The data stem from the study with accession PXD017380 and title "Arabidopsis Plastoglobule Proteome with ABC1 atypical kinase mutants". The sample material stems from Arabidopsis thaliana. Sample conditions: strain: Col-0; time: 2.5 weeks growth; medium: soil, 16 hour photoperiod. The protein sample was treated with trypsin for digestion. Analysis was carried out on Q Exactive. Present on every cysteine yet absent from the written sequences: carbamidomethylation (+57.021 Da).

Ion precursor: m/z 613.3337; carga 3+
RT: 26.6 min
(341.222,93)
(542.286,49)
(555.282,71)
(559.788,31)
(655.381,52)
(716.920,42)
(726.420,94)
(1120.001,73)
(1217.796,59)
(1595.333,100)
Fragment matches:
341.222 y3
542.286 y5
655.381 y6
726.420 y7
Proposed peptide: IYEHKVDNIAINSPPK (confidence 90%)
Theoretical neutral mass: 1836.9734 Da; Mass error: +3.2 ppm; Share of listed intensity explained: 43%; Order not fixed by the main ion series: I1-I9, N12-S13, P14-K16